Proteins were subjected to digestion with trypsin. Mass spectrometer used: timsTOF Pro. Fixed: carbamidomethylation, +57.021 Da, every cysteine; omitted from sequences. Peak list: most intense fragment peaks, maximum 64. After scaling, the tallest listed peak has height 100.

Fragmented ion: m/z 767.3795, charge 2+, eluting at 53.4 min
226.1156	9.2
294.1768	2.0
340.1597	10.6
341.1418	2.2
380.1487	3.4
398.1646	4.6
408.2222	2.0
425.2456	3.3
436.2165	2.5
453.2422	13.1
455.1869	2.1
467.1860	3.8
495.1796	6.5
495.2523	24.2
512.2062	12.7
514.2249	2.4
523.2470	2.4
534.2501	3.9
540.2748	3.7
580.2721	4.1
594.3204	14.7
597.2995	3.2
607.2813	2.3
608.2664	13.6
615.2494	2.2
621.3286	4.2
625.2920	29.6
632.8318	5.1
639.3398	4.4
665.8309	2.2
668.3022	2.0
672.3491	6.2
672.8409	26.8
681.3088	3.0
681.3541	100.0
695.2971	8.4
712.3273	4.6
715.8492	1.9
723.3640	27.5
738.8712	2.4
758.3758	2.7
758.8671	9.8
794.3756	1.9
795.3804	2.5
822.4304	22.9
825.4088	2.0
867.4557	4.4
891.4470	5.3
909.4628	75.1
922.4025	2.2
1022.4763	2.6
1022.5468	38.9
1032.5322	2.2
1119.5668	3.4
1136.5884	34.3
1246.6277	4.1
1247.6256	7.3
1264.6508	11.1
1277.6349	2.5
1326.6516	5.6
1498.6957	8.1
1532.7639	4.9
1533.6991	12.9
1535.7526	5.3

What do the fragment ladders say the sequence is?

The precursor's neutral mass is 1532.744 Da, given m/z 767.3795 and charge 2+.

Take water plus a proton (19.018) as the start and read the y series from the C-terminus:
y2 294.1768: +275.1590 = a gap (could be F + K, in either order)
y3 408.2222: +114.0454 = N
y4 495.2523: +87.0301 = S
y5 594.3204: +99.0681 = V
y6 723.3640: +129.0436 = E
y7 822.4304: +99.0664 = V
y8 909.4628: +87.0324 = S
y9 1022.5468: +113.0840 = L/I
y10 1136.5884: +114.0416 = N
y11 1264.6508: +128.0624 = Q
How far from the last y ion to MH+? 269.10 = residues left unassigned

Starting from a proton (1.007), the b series reads from the N-terminus:
b(n) 398.1646: +397.1573 = residues left unassigned
b(n) 512.2062: +114.0416 = N
b(n) 625.2920: +113.0858 = L/I
b(n) 712.3273: +87.0353 = S

So far the sequence reads [269.10]QNLSVEVSN[275.1590], with masses in place of the unread parts. L = Leu or Ile.

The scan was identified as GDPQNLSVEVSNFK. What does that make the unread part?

269.10 = GDP (calculated 269.101)
275.1590 = FK (calculated 275.163)
Its calculated mass is 1532.747 Da, and the precursor gives 1532.744.

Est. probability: 0.99
Fragment ions: 226.12 is int(PQ), 294.18 is y2, 340.16 is int(PQN), 341.14 is int(DPQ), 398.16 is b4, 408.22 is y3, 453.24 is int(PQNL), 455.19 is int(DPQN), 495.18 is b5-NH3, 495.25 is y4, 512.21 is b5, 540.27 is int(PQNLS), 594.32 is y5, 597.30 is a6, 607.28 is b6-H2O, 608.27 is b6-NH3, 625.29 is b6, 632.83 is y11++, 639.34 is int(PQNLSV), 672.35 is y12-H2O++, 672.84 is y12-NH3++, 681.35 is y12++, 695.30 is b7-NH3, 712.33 is b7, 723.36 is y6, 738.87 is y13++, 758.38 is precursor-H2O++, 758.87 is precursor-NH3++, 822.43 is y7, 891.45 is y8-H2O, 909.46 is y8, 1022.48 is b10-NH3, 1022.55 is y9, 1119.57 is y10-NH3, 1136.59 is y10, 1246.63 is y11-H2O, 1247.63 is y11-NH3, 1264.65 is y11